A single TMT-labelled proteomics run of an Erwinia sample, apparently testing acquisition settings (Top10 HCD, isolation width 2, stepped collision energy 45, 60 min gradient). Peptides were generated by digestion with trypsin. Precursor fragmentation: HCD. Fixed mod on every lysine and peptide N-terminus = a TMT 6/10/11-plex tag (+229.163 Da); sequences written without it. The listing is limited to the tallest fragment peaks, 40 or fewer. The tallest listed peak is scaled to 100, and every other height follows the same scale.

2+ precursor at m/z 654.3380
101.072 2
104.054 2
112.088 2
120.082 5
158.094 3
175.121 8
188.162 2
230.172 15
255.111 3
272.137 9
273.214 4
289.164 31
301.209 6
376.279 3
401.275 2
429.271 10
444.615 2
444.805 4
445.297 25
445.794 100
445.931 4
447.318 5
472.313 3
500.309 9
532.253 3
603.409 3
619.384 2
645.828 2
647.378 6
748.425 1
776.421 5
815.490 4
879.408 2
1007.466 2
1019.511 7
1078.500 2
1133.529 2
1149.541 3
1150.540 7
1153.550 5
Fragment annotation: {"175.121": "y1 +R", "289.164": "y2 +N", "532.253": "y4 +QD", "879.408": "y7 +AFE", "1007.466": "y8 +Q", "301.209": "b1 +A", "429.271": "b2 +Q", "500.309": "b3 +A", "647.378": "b4 +F", "776.421": "b5 +E", "1019.511": "b7 +QD", "158.094": "y1-NH3", "272.137": "y2-NH3", "273.214": "a1", "401.275": "a2", "472.313": "a3", "619.384": "a4", "748.425": "a5", "645.828": "p-NH3^2", "101.072": "imm. Q", "112.088": "imm. R-NH3", "120.082": "imm. F", "230.172": "whole tag"}
Call: AQAFEQDNR
Confidence in the match: 0.99
Elemental formula: C52[13C]4H87N16[15N]O19
Calculated mass: 1306.6469 Da
Precursor mass error: +11.1 ppm
Share of listed intensity explained: 45%
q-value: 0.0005
Precursor neutral mass: 1306.661 Da